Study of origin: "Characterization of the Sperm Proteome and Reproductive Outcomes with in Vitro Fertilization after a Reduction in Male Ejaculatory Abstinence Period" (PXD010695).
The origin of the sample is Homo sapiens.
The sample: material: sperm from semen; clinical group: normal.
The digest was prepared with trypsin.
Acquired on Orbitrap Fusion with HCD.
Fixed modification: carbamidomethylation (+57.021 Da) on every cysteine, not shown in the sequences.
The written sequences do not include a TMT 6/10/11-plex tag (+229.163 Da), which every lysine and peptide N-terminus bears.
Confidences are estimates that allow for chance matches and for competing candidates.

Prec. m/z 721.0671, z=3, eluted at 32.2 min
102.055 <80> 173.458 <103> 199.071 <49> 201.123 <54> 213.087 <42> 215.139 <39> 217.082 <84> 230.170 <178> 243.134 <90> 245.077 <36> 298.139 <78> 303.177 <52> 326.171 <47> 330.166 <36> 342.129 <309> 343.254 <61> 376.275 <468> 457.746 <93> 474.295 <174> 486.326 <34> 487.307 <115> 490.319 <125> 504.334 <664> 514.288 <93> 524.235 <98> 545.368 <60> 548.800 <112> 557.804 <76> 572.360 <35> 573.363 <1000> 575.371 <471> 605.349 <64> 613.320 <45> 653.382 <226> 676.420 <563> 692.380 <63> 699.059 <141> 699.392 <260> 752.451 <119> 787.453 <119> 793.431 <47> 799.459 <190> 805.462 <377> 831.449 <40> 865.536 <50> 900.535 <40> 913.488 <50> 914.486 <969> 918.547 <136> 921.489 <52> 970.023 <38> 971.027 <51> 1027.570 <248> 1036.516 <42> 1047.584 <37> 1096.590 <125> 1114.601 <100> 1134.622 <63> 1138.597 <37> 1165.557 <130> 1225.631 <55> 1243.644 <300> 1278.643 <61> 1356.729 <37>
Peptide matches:
#1 LMVPEDISELETAQK	99%
PTMs: only the fixed ones
Formula: C89[13C]8H163N19[15N]2O31S
Monoisotopic mass: 2160.1754 Da
Mass error: +1.9 ppm
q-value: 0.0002
Species: Homo sapiens
Measured neutral mass: 2160.179 Da
Order not shown by the fragments: P4-E5
Fragment assignments:
102.055 <80>(imm. E) 173.458 <103>(?) 199.071 <49>(internal SE-H2O) 201.123 <54>(internal IS) 213.087 <42>(?) 215.139 <39>(internal EL-CO) 217.082 <84>(internal SE) 230.170 <178>(whole tag) 243.134 <90>(internal EL) 245.077 <36>(internal ED) 298.139 <78>(?) 303.177 <52>(?) 326.171 <47>(internal VPE) 330.166 <36>(internal ISE) 342.129 <309>(internal PED) 343.254 <61>(b1) 376.275 <468>(y1) 457.746 <93>(?) 474.295 <174>(b2) 486.326 <34>(y2-H2O) 487.307 <115>(y2-NH3) 490.319 <125>(?) 504.334 <664>(y2) 514.288 <93>(?) 524.235 <98>(?) 545.368 <60>(a3) 548.800 <112>(?) 557.804 <76>(?) 572.360 <35>(?) 573.363 <1000>(b3) 575.371 <471>(y3) 605.349 <64>(?) 613.320 <45>(?) 653.382 <226>(?) 676.420 <563>(y4) 692.380 <63>(?) 699.059 <141>(?) 699.392 <260>(?) 752.451 <119>(?) 787.453 <119>(y5-H2O) 793.431 <47>(?) 799.459 <190>(b5) 805.462 <377>(y5) 831.449 <40>(?) 865.536 <50>(?) 900.535 <40>(y6-H2O) 913.488 <50>(?) 914.486 <969>(b6) 918.547 <136>(y6) 921.489 <52>(?) 970.023 <38>(?) 971.027 <51>(?) 1027.570 <248>(b7) 1036.516 <42>(?) 1047.584 <37>(y7) 1096.590 <125>(b8-H2O) 1114.601 <100>(b8) 1134.622 <63>(y8) 1138.597 <37>(?) 1165.557 <130>(?) 1225.631 <55>(b9-H2O) 1243.644 <300>(b9) 1278.643 <61>(?) 1356.729 <37>(b10)